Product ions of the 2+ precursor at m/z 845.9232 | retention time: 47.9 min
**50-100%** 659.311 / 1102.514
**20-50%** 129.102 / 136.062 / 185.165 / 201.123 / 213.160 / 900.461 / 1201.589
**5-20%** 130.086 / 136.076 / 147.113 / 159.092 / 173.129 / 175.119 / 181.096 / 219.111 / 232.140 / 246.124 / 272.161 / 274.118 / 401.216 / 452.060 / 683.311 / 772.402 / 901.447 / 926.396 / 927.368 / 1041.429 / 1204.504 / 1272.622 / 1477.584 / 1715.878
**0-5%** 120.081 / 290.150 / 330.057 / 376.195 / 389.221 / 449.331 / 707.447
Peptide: TVAFAVSDGALPSNEGR
ID confidence: 99%
Chemical formula: C72H115N21O26; Precursor error: -0.2 ppm; Backbone bonds with an ion: 10 of 16; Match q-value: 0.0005; Stretches of unproven order: T1-V2, S7-D8, G9-A10, P12-E15
Ions assigned: 175.119: y1 +R | 232.140: y2 +G | 659.311: y6 | 772.402: y7 +L | 900.461: y9 +GA | 1102.514: y11 +SD | 1201.589: y12 +V | 1272.622: y13 +A | 201.123: b2 +TV | 272.161: b3 +A | 401.216: b4-H2O | 901.447: b10-H2O | 173.129: a2 | 219.111: int(AF) | 290.150: int(AFA) | 389.221: int(VAFA) | 120.081: immonium F

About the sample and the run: Experimental condition: organism: Bacillus sp. Protein cleavage by trypsin.